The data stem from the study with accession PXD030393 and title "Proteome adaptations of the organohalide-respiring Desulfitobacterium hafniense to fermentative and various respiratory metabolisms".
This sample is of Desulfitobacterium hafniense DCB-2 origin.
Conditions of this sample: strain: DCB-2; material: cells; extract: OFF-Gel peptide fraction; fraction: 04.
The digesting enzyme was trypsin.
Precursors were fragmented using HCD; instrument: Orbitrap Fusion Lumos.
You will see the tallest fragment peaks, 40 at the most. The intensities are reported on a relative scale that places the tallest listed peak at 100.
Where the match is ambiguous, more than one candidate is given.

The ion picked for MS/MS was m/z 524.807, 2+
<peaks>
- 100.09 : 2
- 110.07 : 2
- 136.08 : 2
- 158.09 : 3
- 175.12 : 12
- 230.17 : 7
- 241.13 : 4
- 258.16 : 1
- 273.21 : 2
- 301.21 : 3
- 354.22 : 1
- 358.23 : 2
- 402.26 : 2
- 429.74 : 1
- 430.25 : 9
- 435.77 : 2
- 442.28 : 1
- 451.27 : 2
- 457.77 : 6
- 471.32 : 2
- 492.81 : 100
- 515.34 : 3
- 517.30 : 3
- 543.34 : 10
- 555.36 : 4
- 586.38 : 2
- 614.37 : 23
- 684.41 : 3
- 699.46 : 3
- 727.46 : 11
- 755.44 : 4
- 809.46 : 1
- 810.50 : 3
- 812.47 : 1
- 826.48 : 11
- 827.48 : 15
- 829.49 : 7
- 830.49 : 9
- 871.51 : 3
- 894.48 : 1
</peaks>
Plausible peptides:
1. [+229.1629]-AELALM[+15.9949]R (very strong, 99%)
Modifications: a TMT 6/10/11-plex tag on the N-terminus and oxidation on M6
Explained intensity: 72%
Backbone bonds with an ion: 6 of 6
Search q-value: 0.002
Taxon: Desulfitobacterium hafniense
Measured neutral mass: 1047.599 Da
Assigned peaks: y1-NH3 at 158.09 | y1 at 175.12 | tag ion at 230.17 | y2-CH4SO at 258.16 | a1 at 273.21 | b1 at 301.21 | a2 at 402.26 | b2 at 430.25 | y4-CH4SO at 442.28 | precursor-CH4SO 2+ at 492.81 | a3 at 515.34 | b3 at 543.34 | y5-CH4SO at 555.36 | a4 at 586.38 | b4 at 614.37 | y6-CH4SO at 684.41 | a5 at 699.46 | b5 at 727.46 | b6-CH4SO at 810.50